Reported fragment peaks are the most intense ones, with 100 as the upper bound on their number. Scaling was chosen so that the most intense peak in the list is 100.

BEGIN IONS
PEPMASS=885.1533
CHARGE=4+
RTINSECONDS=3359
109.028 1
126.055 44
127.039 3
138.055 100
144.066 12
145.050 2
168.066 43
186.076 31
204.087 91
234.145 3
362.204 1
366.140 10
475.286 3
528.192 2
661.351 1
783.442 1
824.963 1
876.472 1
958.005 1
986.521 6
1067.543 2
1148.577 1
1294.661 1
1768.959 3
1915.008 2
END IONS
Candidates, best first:
1. LHRLN[+1971.7189]ASIADLQSK [90%]
PTMs: an N-glycan of composition HexNAc5Hex5Fuc1 on N5
Chemical formula: C143H241N27O75
Monoisotopic mass: 3536.5874 Da
Precursor mass error: -0.9 ppm
Explained intensity: 86%
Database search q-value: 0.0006
Annotated peaks: HexNAc fragment 138.055 | HexNAc fragment 144.066 | HexNAc-2H2O 168.066 | HexNAc-H2O 186.076 | HexNAc 204.087 | y2 234.145 | y3 362.204 | HexHexNAc 366.140 | y4 475.286 | Hex2HexNAc 528.192 | y6 661.351 | Y0²⁺ 783.442 | Y1+Fuc²⁺ 958.005 | Y2²⁺ 986.521 | Y3²⁺ 1067.543 | Y4²⁺ 1148.577 | Y1 1768.959 | Y1+Fuc 1915.008

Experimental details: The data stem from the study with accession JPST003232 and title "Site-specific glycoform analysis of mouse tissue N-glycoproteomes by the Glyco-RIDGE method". The origin of the sample is Mus musculus. The sample: material: pancreas. The peptides result from digestion with trypsin. Acquisition instrument: LTQ Orbitrap Velos.